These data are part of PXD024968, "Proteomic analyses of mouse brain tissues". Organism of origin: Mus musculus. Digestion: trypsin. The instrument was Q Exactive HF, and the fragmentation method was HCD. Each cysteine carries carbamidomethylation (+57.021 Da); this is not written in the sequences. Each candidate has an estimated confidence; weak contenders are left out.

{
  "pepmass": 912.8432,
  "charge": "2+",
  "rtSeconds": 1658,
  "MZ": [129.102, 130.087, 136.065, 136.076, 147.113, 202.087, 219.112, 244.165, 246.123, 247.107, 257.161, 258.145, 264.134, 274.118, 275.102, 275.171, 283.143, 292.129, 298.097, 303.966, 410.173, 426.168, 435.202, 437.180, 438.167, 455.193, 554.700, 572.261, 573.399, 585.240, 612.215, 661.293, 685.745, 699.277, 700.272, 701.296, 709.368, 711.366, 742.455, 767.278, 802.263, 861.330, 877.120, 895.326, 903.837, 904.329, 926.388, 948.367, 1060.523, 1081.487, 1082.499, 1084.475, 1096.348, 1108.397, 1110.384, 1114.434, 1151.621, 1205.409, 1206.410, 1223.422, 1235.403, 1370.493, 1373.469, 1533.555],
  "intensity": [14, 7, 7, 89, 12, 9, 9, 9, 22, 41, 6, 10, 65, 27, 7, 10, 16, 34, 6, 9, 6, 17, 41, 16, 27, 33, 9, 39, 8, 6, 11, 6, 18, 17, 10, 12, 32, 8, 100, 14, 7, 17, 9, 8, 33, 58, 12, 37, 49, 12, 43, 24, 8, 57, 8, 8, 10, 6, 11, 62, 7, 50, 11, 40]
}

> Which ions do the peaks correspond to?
[(147.113, "y1"), (275.171, "y2"), (435.202, "y3"), (572.261, "y4"), (861.330, "y6"), (948.367, "y7"), (1108.397, "y8"), (554.700, "y8²⁺"), (1223.422, "y9"), (612.215, "y9²⁺"), (1370.493, "y10"), (685.745, "y10²⁺"), (1533.555, "y11"), (767.278, "y11²⁺"), (292.129, "b2"), (455.193, "b3"), (129.102, "y1-H2O"), (130.087, "y1-NH3"), (257.161, "y2-H2O"), (258.145, "y2-NH3"), (1205.409, "y9-H2O"), (274.118, "b2-H2O"), (275.102, "b2-NH3"), (437.180, "b3-H2O"), (438.167, "b3-NH3"), (699.277, "b5-H2O"), (1235.403, "b9-H2O"), (264.134, "a2"), (903.837, "precursor-H2O²⁺"), (904.329, "precursor-NH3²⁺"), (298.097, "internal HC"), (426.168, "internal YFD"), (136.076, "imm. Y")]

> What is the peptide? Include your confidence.
QYYFDCSCEHCQK (prob. 0.99)

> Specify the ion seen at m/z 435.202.
That peak, m/z 435.202, is y3: the last 3 residues (CQK), charge 1+.

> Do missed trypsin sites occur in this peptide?
Zero missed sites.

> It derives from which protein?
Histone-lysine N-methyltransferase Smyd1 (Smyd1, P97443), residues 269 to 281.